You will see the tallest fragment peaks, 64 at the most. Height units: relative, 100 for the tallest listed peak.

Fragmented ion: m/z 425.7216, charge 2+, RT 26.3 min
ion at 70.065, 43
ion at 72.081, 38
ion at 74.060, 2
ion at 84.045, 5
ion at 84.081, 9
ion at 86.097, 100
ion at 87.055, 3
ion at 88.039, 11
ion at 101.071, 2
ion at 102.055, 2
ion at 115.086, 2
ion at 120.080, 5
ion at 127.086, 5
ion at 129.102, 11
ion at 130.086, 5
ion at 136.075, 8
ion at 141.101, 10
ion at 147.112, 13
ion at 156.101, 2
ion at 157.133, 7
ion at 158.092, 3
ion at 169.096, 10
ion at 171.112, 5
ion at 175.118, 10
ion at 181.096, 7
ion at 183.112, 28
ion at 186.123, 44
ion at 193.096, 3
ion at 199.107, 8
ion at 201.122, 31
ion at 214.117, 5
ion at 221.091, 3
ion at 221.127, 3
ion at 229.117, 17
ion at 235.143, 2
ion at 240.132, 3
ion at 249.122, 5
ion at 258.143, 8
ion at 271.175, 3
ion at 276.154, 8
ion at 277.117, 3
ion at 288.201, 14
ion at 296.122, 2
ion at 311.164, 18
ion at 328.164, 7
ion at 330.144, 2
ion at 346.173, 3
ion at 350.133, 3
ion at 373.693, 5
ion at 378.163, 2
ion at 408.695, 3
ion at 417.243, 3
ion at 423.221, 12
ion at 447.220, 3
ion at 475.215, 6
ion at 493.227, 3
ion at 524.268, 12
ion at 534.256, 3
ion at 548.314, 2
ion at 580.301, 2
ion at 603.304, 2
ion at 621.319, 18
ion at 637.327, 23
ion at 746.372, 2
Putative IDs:
1) NVGYELR (confidence 90%)
2) LDPTFEK isolated at M+1 (confidence 5%)
More than one peptide fits the precursor and some of the fragments.
Modifications: none; Chemical formula: C37H59N11O12; Theoretical neutral mass: 849.4345 Da; Source protein: Pyrophosphate--fructose 6-phosphate 1-phosphotransferase (pfp, A0A0K2GGX4); Residues: 299-305; Stretches of unproven order: N1-V2
Ion assignments for the first candidate:
ion at 70.065, 43 unassigned
ion at 72.081, 38 Imm-V
ion at 74.060, 2 unassigned
ion at 84.045, 5 Imm-E-H2O
ion at 84.081, 9 unassigned
ion at 86.097, 100 Imm-L/I
ion at 87.055, 3 a(1)
ion at 88.039, 11 unassigned
ion at 101.071, 2 unassigned
ion at 102.055, 2 Imm-E
ion at 115.086, 2 unassigned
ion at 120.080, 5 unassigned
ion at 127.086, 5 unassigned
ion at 129.102, 11 unassigned
ion at 130.086, 5 unassigned
ion at 136.075, 8 Imm-Y
ion at 141.101, 10 unassigned
ion at 147.112, 13 unassigned
ion at 156.101, 2 unassigned
ion at 157.133, 7 unassigned
ion at 158.092, 3 y(1)-NH3
ion at 169.096, 10 unassigned
ion at 171.112, 5 unassigned
ion at 175.118, 10 y(1)
ion at 181.096, 7 unassigned
ion at 183.112, 28 unassigned
ion at 186.123, 44 a(2)
ion at 193.096, 3 unassigned
ion at 199.107, 8 unassigned
ion at 201.122, 31 unassigned
ion at 214.117, 5 b(2)
ion at 221.091, 3 unassigned
ion at 221.127, 3 unassigned
ion at 229.117, 17 unassigned
ion at 235.143, 2 unassigned
ion at 240.132, 3 unassigned
ion at 249.122, 5 unassigned
ion at 258.143, 8 unassigned
ion at 271.175, 3 y(2)-NH3
ion at 276.154, 8 unassigned
ion at 277.117, 3 unassigned
ion at 288.201, 14 y(2)
ion at 296.122, 2 unassigned
ion at 311.164, 18 unassigned
ion at 328.164, 7 unassigned
ion at 330.144, 2 unassigned
ion at 346.173, 3 unassigned
ion at 350.133, 3 internal-GYE
ion at 373.693, 5 unassigned
ion at 378.163, 2 unassigned
ion at 408.695, 3 unassigned
ion at 417.243, 3 y(3)
ion at 423.221, 12 unassigned
ion at 447.220, 3 unassigned
ion at 475.215, 6 unassigned
ion at 493.227, 3 unassigned
ion at 524.268, 12 unassigned
ion at 534.256, 3 unassigned
ion at 548.314, 2 unassigned
ion at 580.301, 2 y(4)
ion at 603.304, 2 unassigned
ion at 621.319, 18 unassigned
ion at 637.327, 23 y(5)
ion at 746.372, 2 unassigned

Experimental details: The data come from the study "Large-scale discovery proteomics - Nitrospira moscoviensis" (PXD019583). Derived from Nitrospira moscoviensis. The enzyme used for digestion was trypsin. Mass spectrometer used: Q Exactive.